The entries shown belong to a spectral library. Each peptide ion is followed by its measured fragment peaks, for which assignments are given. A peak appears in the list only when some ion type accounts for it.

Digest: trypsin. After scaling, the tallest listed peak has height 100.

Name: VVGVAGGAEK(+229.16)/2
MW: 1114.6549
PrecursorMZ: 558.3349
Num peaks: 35
143.118 5 int(VA-CO)
157.097 23 int(VG)
171.113 6 int(VA)
171.149 80 a2
186.087 10 int(AGG)
199.144 63 b2
201.086 1 int(AE)
228.134 19 int(GVA)
228.170 4 a3
230.170 39 intact tag
238.154 2 b3-H2O
256.165 100 b3
257.124 4 int(AGGA)
258.108 1 int(GAE)
285.155 6 int(GVAG)
315.129 1 int(GGAE)
327.202 15 int(VGVA)
327.238 20 a4
345.701 1 y5^2
355.233 4 b4
359.250 1 y1-NH3
376.275 61 y1
381.222 1 y6^2
450.260 2 y8-H2O^2
487.306 6 y2-H2O
505.317 40 y2
576.354 20 y3
633.375 32 y4
672.386 2 y5-H2O
690.396 87 y5
743.423 3 y6-H2O
761.433 98 y6
860.500 4 y7
899.509 2 y8-H2O
917.523 22 y8
Probability: 99%

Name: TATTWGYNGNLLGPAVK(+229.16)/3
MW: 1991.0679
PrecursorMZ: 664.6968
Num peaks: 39
136.076 12 Y immonium
141.102 15 int(PA-CO)
143.118 6 int(LG-CO)
145.097 17 a2
155.081 25 b2-H2O
159.091 9 W immonium
169.097 19 int(PA)
171.112 2 int(LG)
172.071 5 int(NG)
173.092 19 b2
193.097 4 int(GY-CO)
221.092 2 int(GY)
226.118 17 int(GPA)
228.134 2 int(NL)
230.170 35 intact tag
244.108 2 int(WG)
256.129 6 b3-H2O
260.139 3 int(TW-CO)
268.165 3 int(LGP)
270.123 2 int(TW-H2O)
274.139 3 b3
285.155 2 int(GNL)
286.114 5 int(NGN)
288.134 4 int(TW)
322.220 18 y4^2
325.187 3 int(GPAV)
335.134 2 int(GYN)
350.731 3 y5^2
357.176 8 b4-H2O
376.275 100 y1
392.156 2 int(GYNG)
399.199 4 int(NGNL)
475.343 72 y2
543.255 5 b5-H2O
546.380 50 y3
600.275 4 b6-H2O
643.433 48 y4
700.455 64 y5
813.537 12 y6
Probability: 99%

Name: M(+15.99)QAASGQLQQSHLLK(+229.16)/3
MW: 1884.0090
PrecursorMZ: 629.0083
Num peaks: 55
110.071 30 H immonium
141.066 4 int(AS-H2O)
145.060 10 int(SG)
159.076 7 int(AS)
186.087 16 int(GQ)
200.103 4 int(QA)
212.103 20 b2-CH4SO
225.097 8 int(SH)
230.170 33 intact tag
242.148 13 int(QL)
248.103 5 a2
251.149 7 int(HL)
255.108 6 int(SGQ-H2O)
257.124 5 int(QQ)
258.090 6 b2-H2O
259.074 23 b2-NH3
273.119 19 int(SGQ)
276.101 36 b2
283.139 22 b3-CH4SO
299.171 4 int(GQL)
326.145 9 int(QQS-H2O)
329.126 4 b3-H2O
330.111 5 b3-NH3
338.181 7 int(SHL)
344.156 12 int(QQS)
347.138 37 b3
370.207 4 int(QLQ)
370.253 12 y4^2
376.275 100 y1
386.203 6 int(SGQL)
413.770 4 y5^2
418.175 3 b4
457.239 5 int(LQQS)
468.794 3 y6-H2O^2
469.288 6 y6-NH3^2
489.359 91 y2
532.823 9 y7-H2O^2
533.317 16 y7-NH3^2
541.830 4 y7^2
598.369 14 y8^2
602.442 54 y3
690.907 9 y10^2
725.914 5 y11-NH3^2
734.426 13 y11^2
739.501 33 y4
769.941 6 y12^2
805.461 5 y13^2
808.520 5 y5-H2O
826.533 49 y5
936.574 5 y6-H2O
937.561 12 y6-NH3
954.593 13 y6
1065.631 8 y7-NH3
1082.646 8 y7
1195.734 3 y8
Probability: 99%